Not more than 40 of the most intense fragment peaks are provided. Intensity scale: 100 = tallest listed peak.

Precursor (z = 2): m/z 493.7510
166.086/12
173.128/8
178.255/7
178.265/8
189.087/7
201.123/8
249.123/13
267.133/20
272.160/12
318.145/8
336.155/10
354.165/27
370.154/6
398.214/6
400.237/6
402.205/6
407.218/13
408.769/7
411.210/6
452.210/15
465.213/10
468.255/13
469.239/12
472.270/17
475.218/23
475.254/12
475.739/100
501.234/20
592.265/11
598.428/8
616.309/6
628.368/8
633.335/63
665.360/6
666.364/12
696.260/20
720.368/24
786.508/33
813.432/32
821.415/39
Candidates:
1) GSKNVFSTF (prob. 99%)
Elemental formula: C45H67N11O14; Theoretical neutral mass: 985.4869 Da; Precursor mass error: +0.6 ppm; Intensity explained: 41%; Bonds covered: 4 of 8; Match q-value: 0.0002; Protein's organism: Homo sapiens; Order taken from the database: G1-V5
Fragment annotation:
  166.086 y1+
  189.087 int ST
  249.123 y2-H2O+
  267.133 y2+
  336.155 y3-H2O+
  354.165 y3+
  402.205 b8-H2O++
  411.210 b8++
  468.255 b5-H2O+
  469.239 b5-NH3+
  501.234 y4+
  616.309 b6-NH3+
  633.335 b6+
  720.368 b7+
  821.415 b8+

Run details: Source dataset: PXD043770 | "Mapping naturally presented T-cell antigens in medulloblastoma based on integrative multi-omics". The sample originates from Homo sapiens. Which protease was used? None; the peptides were measured undigested. Spectra from Orbitrap Fusion Lumos, fragmentation method CID.